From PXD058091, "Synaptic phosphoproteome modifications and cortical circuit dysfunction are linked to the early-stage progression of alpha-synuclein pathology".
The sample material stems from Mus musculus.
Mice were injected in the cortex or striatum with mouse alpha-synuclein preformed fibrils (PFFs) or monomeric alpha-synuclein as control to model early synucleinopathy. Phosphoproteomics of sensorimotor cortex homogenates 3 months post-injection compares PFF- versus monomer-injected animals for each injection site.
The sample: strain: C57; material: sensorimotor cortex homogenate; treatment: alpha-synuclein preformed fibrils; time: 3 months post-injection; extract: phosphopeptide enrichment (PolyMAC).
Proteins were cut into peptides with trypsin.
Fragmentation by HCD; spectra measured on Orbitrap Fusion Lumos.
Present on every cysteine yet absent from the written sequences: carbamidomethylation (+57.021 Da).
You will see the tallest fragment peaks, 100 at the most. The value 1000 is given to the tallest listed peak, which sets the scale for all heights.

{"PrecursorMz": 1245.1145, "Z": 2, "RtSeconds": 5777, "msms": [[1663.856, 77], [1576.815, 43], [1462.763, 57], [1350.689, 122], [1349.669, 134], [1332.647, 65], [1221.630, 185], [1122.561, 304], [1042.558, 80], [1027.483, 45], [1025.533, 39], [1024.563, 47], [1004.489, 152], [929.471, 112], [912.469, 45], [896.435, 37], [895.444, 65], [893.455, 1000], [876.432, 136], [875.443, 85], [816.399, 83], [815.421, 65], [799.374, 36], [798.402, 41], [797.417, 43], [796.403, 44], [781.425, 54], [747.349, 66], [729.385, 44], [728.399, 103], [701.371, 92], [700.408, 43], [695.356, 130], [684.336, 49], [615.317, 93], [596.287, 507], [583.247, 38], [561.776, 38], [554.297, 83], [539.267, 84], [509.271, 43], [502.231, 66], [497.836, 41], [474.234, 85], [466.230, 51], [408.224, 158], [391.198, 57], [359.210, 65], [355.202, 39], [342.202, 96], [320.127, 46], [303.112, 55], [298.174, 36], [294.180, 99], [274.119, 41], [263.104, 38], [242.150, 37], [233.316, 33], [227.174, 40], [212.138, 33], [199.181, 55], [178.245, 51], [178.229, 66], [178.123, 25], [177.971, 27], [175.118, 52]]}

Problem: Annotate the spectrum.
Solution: 294.18 is y2 | 408.22 is y3 | 539.27 is y4 | 596.29 is y5 | 695.36 is y6 | 796.40 is y7 | 893.46 is y8 | 1122.56 is y10 | 1221.63 is y11 | 1349.67 is y12 | 1462.76 is y13 | 1576.82 is y14 | 1663.86 is y15 | 227.17 is b2 | 342.20 is b3 | 391.20 is y3-NH3 | 875.44 is y8-H2O | 876.43 is y8-NH3 | 1004.49 is y9-NH3 | 1332.65 is y12-NH3 | 1025.53 is y19-H3PO4++ | 615.32 is b6-H3PO4 | 728.40 is b7-H3PO4 | 815.42 is b8-H3PO4 | 929.47 is b9-H3PO4 | 1042.56 is b10-H3PO4 | 199.18 is a2 | 242.15 is LQ internal | 263.10 is DF internal | 298.17 is PTV internal | 303.11 is GMN internal | 320.13 is DFG internal

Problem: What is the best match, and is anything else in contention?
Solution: LLDFGS[Phospho]LSNLQVTQPTVGMNFK
Confidence: 0.90
Also possible: LLDFGSLS[Phospho]NLQVTQPTVGMNFK, probability 0.05
Positional isomers that this scan does not fully resolve.

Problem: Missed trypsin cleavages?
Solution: Zero.

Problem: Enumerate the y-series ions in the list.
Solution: y2, y3, y4, y5, y6, y7, y8, y10, y11, y12, y13, y14 and y15.

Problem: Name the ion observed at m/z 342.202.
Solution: The ion observed at m/z 342.202 is b3. It represents the first 3 residues (LLD), charge 1+.

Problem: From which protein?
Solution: Small ribosomal subunit protein eS17 (Rps17, P63276), residues 108 to 129.